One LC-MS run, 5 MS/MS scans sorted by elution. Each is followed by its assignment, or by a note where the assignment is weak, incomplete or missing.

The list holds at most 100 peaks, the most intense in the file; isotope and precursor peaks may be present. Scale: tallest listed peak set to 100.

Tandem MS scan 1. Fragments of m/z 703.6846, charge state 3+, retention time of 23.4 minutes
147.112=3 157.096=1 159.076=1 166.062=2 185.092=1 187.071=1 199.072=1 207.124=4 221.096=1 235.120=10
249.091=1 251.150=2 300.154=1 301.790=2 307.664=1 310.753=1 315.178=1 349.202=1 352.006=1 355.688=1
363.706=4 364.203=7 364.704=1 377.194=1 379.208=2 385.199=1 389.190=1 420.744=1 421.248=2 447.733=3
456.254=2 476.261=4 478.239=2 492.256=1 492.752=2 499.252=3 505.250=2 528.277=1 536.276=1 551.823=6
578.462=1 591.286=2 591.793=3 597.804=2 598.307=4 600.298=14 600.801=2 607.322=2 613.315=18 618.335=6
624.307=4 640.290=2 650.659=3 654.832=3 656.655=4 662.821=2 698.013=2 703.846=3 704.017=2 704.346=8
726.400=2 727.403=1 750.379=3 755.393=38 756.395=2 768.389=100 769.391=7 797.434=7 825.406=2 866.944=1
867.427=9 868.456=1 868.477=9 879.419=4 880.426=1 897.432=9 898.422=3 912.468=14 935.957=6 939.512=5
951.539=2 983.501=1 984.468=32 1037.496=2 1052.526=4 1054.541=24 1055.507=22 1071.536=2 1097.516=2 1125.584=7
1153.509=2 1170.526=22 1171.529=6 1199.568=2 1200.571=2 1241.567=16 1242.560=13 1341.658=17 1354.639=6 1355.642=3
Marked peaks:
| m/z | ion |
|---|---|
| 147.112 | y1 |
| 499.252 | y5 |
| 600.298 | y6 |
| 768.389 | y8 |
| 897.432 | y9 |
| 984.468 | y10 |
| 1055.507 | y11 |
| 1170.526 | y12 |
| 1241.567 | y13 |
| 1354.639 | y14 |
| 377.194 | b4 |
| 505.250 | b6 |
| 618.335 | b7 |
| 755.393 | b8 |
| 868.477 | b9 |
| 939.512 | b10 |
| 1054.541 | b11 |
| 1125.584 | b12 |
| 1341.658 | b14 |
| 750.379 | y8-H2O |
| 879.419 | y9-H2O |
| 1037.496 | y11-H2O |
| 1153.509 | y12-NH3 |
| 597.804 | b13-H2O++ |
| 727.403 | a8 |
| 698.013 | prec-NH3+++ |
| 159.076 | AS internal |
| 187.071 | AD internal |
| 199.072 | TD(-h2o) internal |
| 207.124 | PH-CO internal |
| 235.120 | PH internal |
| 251.150 | IH internal |
| 300.154 | LAD internal |
| 379.208 | HGAI internal |
| 476.261 | PHGAI internal |
| 756.395 | b8 13C |
| 769.391 | y8 13C |
| 880.426 | y9-H2O 13C |
| 1171.529 | y12 13C |
| 1242.560 | y13 13C |
| 1355.642 | y14 13C |
Suggested sequence: AAPHGAIHLADASEPATD(-h2o)GPTK
Estimated confidence: 70%
Other candidates: AAPHGAIHLADASEPATDGPT(-h2o)K (15%)

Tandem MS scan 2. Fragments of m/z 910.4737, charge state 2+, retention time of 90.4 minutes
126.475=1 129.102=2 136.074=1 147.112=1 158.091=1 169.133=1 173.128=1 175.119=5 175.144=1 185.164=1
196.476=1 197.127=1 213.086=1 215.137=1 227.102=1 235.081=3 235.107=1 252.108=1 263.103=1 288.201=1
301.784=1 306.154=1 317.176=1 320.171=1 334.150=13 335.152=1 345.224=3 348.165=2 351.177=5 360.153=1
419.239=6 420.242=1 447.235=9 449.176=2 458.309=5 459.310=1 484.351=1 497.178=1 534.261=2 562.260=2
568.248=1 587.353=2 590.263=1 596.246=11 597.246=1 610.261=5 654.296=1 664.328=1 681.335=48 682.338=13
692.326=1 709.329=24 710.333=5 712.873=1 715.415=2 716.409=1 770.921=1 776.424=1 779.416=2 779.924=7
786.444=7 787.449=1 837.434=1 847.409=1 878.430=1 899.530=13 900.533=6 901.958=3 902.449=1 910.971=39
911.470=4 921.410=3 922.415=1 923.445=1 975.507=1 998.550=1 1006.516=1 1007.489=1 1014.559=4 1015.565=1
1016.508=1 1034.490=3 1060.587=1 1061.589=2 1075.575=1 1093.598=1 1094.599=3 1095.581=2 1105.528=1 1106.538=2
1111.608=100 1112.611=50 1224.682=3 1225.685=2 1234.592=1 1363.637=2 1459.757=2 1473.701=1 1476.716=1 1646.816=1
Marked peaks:
| m/z | ion |
|---|---|
| 175.119 | y1 |
| 288.201 | y2 |
| 345.224 | y3 |
| 458.309 | y4 |
| 587.353 | y5 |
| 715.415 | y6 |
| 786.444 | y7 |
| 899.530 | y8 |
| 1014.559 | y9 |
| 1111.608 | y10 |
| 1224.682 | y11 |
| 779.416 | y14++ |
| 263.103 | b2 |
| 596.246 | b5 |
| 709.329 | b6 |
| 921.410 | b8 |
| 1034.490 | b9 |
| 1105.528 | b10 |
| 158.091 | y1-NH3 |
| 1093.598 | y10-H2O |
| 235.107 | a2 |
| 568.248 | a5 |
| 681.335 | a6 |
| 901.958 | prec-NH3++ |
| 213.086 | PD internal |
| 235.081 | D(-h2o)H internal |
| 334.150 | VD(-h2o)H internal |
| 348.165 | D(-h2o)HL internal |
| 447.235 | VD(-h2o)HL internal |
| 449.176 | DVD(-h2o)H internal |
| 335.152 | VD(-h2o)H internal 13C |
| 459.310 | y4 13C |
| 597.246 | b5 13C |
| 682.338 | a6 13C |
| 710.333 | b6 13C |
| 787.449 | y7 13C |
| 900.533 | y8 13C |
| 922.415 | b8 13C |
| 1015.565 | y9 13C |
| 1112.611 | y10 13C |
| 1225.685 | y11 13C |
Suggested sequence: FDVD(-h2o)HLPDLAQELGIR
Estimated confidence: 85%
Other candidates: -
Share of listed intensity explained: 76%

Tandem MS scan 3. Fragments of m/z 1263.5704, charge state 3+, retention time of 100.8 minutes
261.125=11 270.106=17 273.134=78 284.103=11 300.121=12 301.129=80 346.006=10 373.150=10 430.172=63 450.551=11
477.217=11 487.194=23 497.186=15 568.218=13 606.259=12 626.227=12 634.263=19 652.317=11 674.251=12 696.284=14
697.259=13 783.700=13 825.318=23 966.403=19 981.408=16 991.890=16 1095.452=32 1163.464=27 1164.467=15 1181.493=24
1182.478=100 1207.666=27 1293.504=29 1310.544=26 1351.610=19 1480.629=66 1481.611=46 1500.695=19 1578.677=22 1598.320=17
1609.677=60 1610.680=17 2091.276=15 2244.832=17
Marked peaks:
| m/z | ion |
|---|---|
| 626.227 | y3 |
| 697.259 | y4 |
| 825.318 | y5 |
| 981.408 | y7 |
| 1095.452 | y8 |
| 1182.478 | y9 |
| 1310.544 | y10 |
| 1480.629 | y12 |
| 1609.677 | y13 |
| 301.129 | b2 |
| 430.172 | b3 |
| 487.194 | b4 |
| 634.263 | b5 |
| 1163.464 | b10 |
| 1293.504 | y10-NH3 |
| 284.103 | b2-NH3 |
| 674.251 | b6-NH3 |
| 273.134 | a2 |
| 261.125 | PY internal |
| 270.106 | GPD internal |
| 373.150 | WEG internal |
| 1164.467 | b10 13C |
| 1610.680 | y13 13C |
Suggested sequence: NWEGFGPDPYLTGIAMSETIEGIQSNGVQAC(gsh)AK
Estimated confidence: 40%
Other candidates: -

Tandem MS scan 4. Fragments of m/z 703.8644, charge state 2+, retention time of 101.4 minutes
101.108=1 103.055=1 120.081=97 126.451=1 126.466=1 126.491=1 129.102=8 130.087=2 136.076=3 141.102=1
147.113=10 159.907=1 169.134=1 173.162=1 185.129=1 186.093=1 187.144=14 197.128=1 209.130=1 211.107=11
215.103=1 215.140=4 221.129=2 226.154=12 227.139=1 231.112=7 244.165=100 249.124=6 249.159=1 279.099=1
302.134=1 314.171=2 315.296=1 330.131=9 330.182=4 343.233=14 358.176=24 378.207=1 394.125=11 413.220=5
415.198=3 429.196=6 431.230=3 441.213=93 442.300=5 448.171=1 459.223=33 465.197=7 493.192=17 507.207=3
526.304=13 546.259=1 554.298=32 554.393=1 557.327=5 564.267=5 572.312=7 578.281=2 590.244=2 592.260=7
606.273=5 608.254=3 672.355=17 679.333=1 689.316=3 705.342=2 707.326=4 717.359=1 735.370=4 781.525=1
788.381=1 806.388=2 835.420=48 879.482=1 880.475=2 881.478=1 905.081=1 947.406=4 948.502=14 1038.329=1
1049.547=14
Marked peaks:
| m/z | ion |
|---|---|
| 147.113 | y1 |
| 244.165 | y2 |
| 343.233 | y3 |
| 442.300 | y4 |
| 557.327 | y5 |
| 672.355 | y6 |
| 835.420 | y7 |
| 948.502 | y8 |
| 1049.547 | y9 |
| 211.107 | b2 |
| 358.176 | b3 |
| 459.223 | b4 |
| 572.312 | b5 |
| 735.370 | b6 |
| 129.102 | y1-H2O |
| 130.087 | y1-NH3 |
| 226.154 | y2-H2O |
| 227.139 | y2-NH3 |
| 441.213 | b4-H2O |
| 554.298 | b5-H2O |
| 717.359 | b6-H2O |
| 947.406 | b8-H2O |
| 330.182 | a3 |
| 431.230 | a4 |
| 169.134 | VP-CO internal |
| 187.144 | TL-CO internal |
| 197.128 | VP internal |
| 215.103 | DV internal |
| 215.140 | TL internal |
| 221.129 | FT-CO internal |
| 231.112 | FT-H2O internal |
| 249.124 | FT internal |
| 279.099 | YD internal |
| 314.171 | DVV internal |
| 330.131 | DDV internal |
| 394.125 | YDD internal |
| 429.196 | DDVV internal |
| 493.192 | YDDV internal |
| 507.207 | LYDD internal |
| 101.108 | Imm-K |
| 120.081 | Imm-F |
| 136.076 | Imm-Y |
Suggested sequence: IN(-nh3)FTLYDDVVPK
Estimated confidence: 75%
Other candidates: -

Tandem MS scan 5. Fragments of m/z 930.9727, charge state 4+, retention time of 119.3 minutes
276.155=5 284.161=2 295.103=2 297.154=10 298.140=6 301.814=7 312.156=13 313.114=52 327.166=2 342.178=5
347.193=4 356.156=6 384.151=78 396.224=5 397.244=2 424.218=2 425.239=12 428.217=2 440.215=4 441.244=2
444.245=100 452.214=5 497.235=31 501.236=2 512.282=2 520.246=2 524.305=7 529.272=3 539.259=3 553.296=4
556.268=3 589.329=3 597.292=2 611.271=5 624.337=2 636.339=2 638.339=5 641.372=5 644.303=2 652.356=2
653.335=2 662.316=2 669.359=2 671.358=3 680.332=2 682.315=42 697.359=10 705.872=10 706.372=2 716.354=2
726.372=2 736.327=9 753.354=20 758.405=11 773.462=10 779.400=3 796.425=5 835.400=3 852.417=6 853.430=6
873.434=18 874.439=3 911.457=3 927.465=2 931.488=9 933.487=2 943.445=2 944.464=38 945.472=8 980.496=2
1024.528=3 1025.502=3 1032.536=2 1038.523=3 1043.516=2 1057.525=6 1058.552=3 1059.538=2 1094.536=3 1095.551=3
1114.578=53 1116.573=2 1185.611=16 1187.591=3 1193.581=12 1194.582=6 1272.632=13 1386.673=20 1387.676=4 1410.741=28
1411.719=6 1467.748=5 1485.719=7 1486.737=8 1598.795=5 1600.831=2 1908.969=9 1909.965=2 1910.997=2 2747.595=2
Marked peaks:
| m/z | ion |
|---|---|
| 276.155 | y2 |
| 347.193 | y3 |
| 444.245 | y4 |
| 758.405 | y7 |
| 873.434 | y8 |
| 944.464 | y9 |
| 529.272 | y10++ |
| 1114.578 | y11 |
| 1185.611 | y12 |
| 1272.632 | y13 |
| 1386.673 | y14 |
| 313.114 | b3 |
| 384.151 | b4 |
| 497.235 | b5 |
| 611.271 | b6 |
| 682.315 | b7 |
| 753.354 | b8 |
| 852.417 | b9 |
| 980.496 | b10 |
| 1094.536 | b11 |
| 1193.581 | b12 |
| 1908.969 | b19 |
| 428.217 | y8-H2O++ |
| 1467.748 | y15-H2O |
| 295.103 | b3-H2O |
| 736.327 | b8-NH3 |
| 835.400 | b9-NH3 |
| 356.156 | a4 |
| 298.140 | PAE internal |
| 312.156 | PDV internal |
| 342.178 | VQN internal |
| 396.224 | NIPA internal |
| 425.239 | PDVL internal |
| 441.244 | VQNV internal |
| 524.305 | PDVLV internal |
| 874.439 | y8 13C |
| 945.472 | y9 13C |
| 1194.582 | b12 13C |
| 1387.676 | y14 13C |
| 1909.965 | b19 13C |
Suggested sequence: (+26)-DGNAINAAVQNVVDLYGAPDVLVNSAGIADSNIPAEK
Estimated confidence: 90%
Other candidates: -
Share of listed intensity explained: 72%

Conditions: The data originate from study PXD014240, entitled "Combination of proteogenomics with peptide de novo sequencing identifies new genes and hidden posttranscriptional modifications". The sample originates from Sordaria macrospora. Conditions of this sample: strain: R19027 (wild type); genotype: wild type; genome: PRJNA391581; material: mycelium; time: 7 days; medium: BMM liquid medium; method: trypsin digestion, pH 8. Cleavage enzyme: trypsin.